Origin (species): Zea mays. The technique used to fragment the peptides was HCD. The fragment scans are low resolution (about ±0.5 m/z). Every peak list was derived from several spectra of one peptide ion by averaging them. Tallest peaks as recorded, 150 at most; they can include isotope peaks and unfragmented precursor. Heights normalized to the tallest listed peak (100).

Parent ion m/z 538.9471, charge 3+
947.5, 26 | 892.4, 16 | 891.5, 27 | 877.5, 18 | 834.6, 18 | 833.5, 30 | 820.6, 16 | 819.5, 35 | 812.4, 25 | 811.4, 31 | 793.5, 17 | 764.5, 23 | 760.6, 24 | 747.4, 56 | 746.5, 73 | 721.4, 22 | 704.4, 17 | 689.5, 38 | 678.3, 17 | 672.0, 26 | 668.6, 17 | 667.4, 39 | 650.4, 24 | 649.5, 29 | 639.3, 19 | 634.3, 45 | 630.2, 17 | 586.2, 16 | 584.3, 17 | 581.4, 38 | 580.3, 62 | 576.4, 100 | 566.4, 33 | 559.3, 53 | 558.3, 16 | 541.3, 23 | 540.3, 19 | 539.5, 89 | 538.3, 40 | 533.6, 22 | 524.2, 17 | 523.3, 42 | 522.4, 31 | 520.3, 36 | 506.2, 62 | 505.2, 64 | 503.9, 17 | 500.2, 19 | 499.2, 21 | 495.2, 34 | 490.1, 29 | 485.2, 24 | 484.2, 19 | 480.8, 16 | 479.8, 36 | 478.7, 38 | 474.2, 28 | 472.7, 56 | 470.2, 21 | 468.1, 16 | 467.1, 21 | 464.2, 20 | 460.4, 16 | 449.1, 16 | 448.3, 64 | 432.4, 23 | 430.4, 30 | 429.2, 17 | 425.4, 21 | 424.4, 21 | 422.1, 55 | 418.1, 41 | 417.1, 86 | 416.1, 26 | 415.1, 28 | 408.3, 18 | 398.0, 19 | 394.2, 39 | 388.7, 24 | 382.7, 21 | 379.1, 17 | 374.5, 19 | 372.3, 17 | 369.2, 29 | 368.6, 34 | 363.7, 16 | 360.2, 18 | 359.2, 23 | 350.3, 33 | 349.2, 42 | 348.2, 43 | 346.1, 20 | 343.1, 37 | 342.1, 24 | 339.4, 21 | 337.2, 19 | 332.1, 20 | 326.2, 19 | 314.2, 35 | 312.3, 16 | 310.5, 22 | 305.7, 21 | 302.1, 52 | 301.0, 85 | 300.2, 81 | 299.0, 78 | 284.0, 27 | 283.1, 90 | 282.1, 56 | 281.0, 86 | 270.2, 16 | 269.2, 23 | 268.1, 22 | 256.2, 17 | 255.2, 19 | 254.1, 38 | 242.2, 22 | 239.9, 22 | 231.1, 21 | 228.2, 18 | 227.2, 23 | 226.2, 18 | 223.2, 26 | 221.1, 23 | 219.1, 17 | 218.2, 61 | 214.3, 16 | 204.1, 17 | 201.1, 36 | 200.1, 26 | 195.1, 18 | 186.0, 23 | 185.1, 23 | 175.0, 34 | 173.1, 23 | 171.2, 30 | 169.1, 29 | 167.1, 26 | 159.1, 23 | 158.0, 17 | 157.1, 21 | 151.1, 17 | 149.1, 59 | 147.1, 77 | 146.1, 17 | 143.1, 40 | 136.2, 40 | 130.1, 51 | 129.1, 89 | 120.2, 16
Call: DPRPATGSSGLQVMAK
ID confidence: firm
Modifications: none
Elemental formula: C67H115N21O23S
Monoisotopic mass: 1613.8195 Da
Annotation:
129.1,y1-H2O
147.1,y1
185.1,a2 or b3++
195.1,b2-H2O
200.1,y2-H2O
218.2,y2
348.2,b7++
349.2,y3
369.2,b3
448.3,y4
449.1,y4 13C
558.3,y5-H2O
576.4,y5
584.3,b12++
689.5,y6
746.5,y7
833.5,y8
834.6,y8 13C